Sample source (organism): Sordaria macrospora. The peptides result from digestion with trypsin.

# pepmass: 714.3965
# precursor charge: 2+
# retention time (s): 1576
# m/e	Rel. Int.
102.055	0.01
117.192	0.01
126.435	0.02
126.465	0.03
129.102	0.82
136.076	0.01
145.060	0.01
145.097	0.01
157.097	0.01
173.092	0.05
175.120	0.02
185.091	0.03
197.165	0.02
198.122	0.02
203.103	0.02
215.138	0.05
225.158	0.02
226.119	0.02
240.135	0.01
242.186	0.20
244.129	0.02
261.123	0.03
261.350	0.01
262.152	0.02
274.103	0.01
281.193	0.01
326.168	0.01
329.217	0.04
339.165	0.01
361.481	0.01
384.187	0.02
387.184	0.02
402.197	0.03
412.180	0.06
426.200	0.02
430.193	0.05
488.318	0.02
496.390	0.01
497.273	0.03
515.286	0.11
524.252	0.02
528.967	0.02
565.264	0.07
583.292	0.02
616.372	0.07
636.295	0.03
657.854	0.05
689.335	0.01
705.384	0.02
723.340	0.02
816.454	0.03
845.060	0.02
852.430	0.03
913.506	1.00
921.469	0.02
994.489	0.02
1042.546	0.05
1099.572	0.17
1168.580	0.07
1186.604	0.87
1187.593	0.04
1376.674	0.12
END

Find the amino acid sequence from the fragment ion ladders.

The 2+ precursor at m/z 714.3965 corresponds to a neutral mass of 1426.778 Da.

Take water plus a proton (19.018) as the start and read the y series from the C-terminus:
y1 175.120: +156.102 = R
y2 262.152: +87.032 = S
y4 488.318: +226.166 = perhaps L/I + L/I
y5 616.372: +128.054 = Q
y7 816.454: +200.082 = a gap consistent with A + E
y8 913.506: +97.052 = P
y9 1042.546: +129.040 = E
y10 1099.572: +57.026 = G
y11 1186.604: +87.032 = S
Gap from the last y ion to MH+: 241.18 = a gap consistent with K + L/I

With a proton (1.007) as the starting point, the b ladder from the N-terminus reads:
b2 242.186: +241.179 = a gap consistent with K + L/I
b3 329.217: +87.031 = S
b ion 515.286: +186.069 = a gap consistent with W, or A + D, or E + G

Putting the steps together: [241.179]SGEP[200.082]Q[226.166]SR. This is not a full sequence.

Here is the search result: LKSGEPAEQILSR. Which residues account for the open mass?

- LK: calculated 241.179, observed 241.179
- AE: calculated 200.080, observed 200.082
- IL: calculated 226.168, observed 226.166
Peptide mass: 1426.778 Da (calculated).

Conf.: almost certain
Ions assigned: Imm-E at 102.055 | internal-SG at 145.060 | y1 at 175.120 | b2-NH3 at 225.158 | b2 at 242.186 | y2 at 262.152 | internal-SGE at 274.103 | b3 at 329.217 | internal-KSGE at 402.197 | internal-PAEQ at 426.200 | y4 at 488.318 | b5-H2O at 497.273 | b5 at 515.286 | y5 at 616.372 | y12(2+) at 657.854 | precursor-H2O(2+) at 705.384 | y7 at 816.454 | y8 at 913.506 | y9 at 1042.546 | y10 at 1099.572 | y11-H2O at 1168.580 | y11 at 1186.604